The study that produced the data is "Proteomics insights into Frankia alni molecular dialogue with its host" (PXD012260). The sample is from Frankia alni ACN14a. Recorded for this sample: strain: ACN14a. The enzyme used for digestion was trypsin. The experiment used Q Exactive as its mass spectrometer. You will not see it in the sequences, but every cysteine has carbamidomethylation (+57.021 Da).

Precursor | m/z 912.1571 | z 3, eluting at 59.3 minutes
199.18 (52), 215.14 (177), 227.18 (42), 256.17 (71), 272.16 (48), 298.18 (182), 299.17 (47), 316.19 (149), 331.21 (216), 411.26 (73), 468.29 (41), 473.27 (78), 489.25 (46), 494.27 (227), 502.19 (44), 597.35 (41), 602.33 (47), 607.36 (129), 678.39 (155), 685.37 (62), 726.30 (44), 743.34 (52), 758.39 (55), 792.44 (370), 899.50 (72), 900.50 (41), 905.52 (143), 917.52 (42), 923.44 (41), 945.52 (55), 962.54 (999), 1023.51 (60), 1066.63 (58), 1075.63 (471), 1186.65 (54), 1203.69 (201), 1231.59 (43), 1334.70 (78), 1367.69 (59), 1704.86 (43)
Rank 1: TITIGFQGVLSGDNQQLGLNALYGVR (secure)
Elemental formula: C121H196N34O38; Precursor mass error: +1.6 ppm; Cleavages seen: 13 of 25; From protein: Branched-chain amino acid ABC transporter (FRAAL0725, Q0RSR2); Precursor neutral mass: 2733.449 Da
Peak assignments: 215.14 [b2]; 272.16 [int TIG]; 298.18 [b3-H2O]; 299.17 [int QLG]; 316.19 [b3]; 331.21 [y3]; 411.26 [b4-H2O]; 494.27 [y4]; 607.36 [y5]; 678.39 [y6]; 792.44 [y7]; 899.50 [b9-H2O]; 905.52 [y8]; 917.52 [b9]; 945.52 [y9-NH3]; 962.54 [y9]; 1075.63 [y10]; 1186.65 [y11-NH3]; 1203.69 [y11]; 1704.86 [y16]